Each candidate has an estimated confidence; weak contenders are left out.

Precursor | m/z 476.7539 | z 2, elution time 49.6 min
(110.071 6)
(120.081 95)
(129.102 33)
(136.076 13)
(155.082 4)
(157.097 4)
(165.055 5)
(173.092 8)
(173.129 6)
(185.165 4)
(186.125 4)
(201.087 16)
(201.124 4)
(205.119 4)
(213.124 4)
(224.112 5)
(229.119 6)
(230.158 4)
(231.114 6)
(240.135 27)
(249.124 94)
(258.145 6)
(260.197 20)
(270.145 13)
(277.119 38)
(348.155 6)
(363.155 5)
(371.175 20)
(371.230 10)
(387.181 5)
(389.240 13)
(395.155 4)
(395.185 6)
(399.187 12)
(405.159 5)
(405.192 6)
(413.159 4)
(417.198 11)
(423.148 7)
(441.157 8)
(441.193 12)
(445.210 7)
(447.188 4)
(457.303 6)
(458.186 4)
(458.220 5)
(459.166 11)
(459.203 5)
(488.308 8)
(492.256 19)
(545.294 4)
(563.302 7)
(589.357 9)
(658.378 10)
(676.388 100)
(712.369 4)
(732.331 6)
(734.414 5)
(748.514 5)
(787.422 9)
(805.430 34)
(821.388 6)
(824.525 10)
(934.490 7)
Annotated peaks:
260.197  y2 +KI
389.240  y3 +E
488.308  y4 +V
589.357  y5 +T
676.388  y6 +S
805.430  y7 +E
277.119  b2 +FE
371.230  y3-H2O
658.378  y6-H2O
787.422  y7-H2O
447.188  b4-H2O
249.124  a2
173.129  int(TV-CO)
201.124  int(TV)
229.119  int(VE)
240.135  int(EK-H2O)
258.145  int(EK)
417.198  int(ESTV)
120.081  Imm-F
Proposed peptides:
1. FESTVEKI (almost certain, 99%)
Modifications: none
Theoretical neutral mass: 951.4913 Da
Cleavages seen: 6 of 7
Protein: SEC14-like protein 1 (SEC14L1, Q92503)
Taxon: Homo sapiens
Neutral mass: 951.493 Da
Stretches of unproven order: K7-I8

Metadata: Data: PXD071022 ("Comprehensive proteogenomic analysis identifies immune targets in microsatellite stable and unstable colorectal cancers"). Sample origin: Homo sapiens. HLA class I immunopeptidomics of primary colorectal tumours was combined with matched RNA-seq. The aim was to find tumour-associated and aberrantly expressed tumour-specific antigens, and to test whether microsatellite-stable tumours are antigen poor compared with microsatellite-unstable ones. Each tumour gave one immunoprecipitation, injected twice. Sample details: material: primary tumor tissue (large intestine); clinical group: mucinous adenocarcinoma; extract: HLA class I peptides (W6/32 immunoprecipitation). Measurement was carried out with no protease digestion. Data acquired on Orbitrap Ascend.